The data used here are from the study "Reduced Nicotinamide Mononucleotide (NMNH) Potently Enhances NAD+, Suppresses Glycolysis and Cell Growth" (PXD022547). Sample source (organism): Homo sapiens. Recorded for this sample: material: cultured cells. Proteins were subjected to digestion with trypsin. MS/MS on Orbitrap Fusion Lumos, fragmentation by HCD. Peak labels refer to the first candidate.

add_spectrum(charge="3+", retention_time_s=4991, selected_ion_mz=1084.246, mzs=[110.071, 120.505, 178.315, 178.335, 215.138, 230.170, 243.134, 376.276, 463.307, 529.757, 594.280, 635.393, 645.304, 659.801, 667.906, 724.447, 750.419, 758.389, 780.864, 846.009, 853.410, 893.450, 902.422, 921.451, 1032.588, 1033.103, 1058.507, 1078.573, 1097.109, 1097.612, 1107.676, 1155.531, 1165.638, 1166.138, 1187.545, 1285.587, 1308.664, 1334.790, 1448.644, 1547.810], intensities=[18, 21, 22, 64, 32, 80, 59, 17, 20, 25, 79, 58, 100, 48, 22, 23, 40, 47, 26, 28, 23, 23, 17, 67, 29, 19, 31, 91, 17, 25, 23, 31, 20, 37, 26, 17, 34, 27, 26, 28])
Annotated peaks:
immonium H 110.071
internal IE-28 215.138
whole tag 230.170
internal IE 243.134
y1 376.276
y2 463.307
b7^2+ 529.757
b8^2+ 594.280
y4 635.393
b4 645.304
b9^2+ 659.801
y8^2+ 667.906
y9^2+ 724.447
y5 750.419
b5 758.389
b11^2+ 780.864
y12^2+ 846.009
a6 893.450
b14^2+ 902.422
b6 921.451
y15^2+ 1032.588
b7 1058.507
precursor-17^3+ 1078.573
y16^2+ 1097.109
y16^2+ M+1 1097.612
y6 1107.676
y17^2+ 1165.638
y17^2+ M+1 1166.138
b8 1187.545
b19^2+ 1308.664
y8 1334.790
Peptide call: [+229.1629]-EGNDLYHEMIESGVINLK[+229.1629]DATSK[+229.1629], probability 99%
Calculated monoisotopic mass: 3249.7160 Da
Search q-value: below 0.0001
Species: Homo sapiens
Neutral mass: 3249.716 Da
Order not shown by the fragments: E1-D4, I10-E11, S12-V14, N16-L17, A20-T21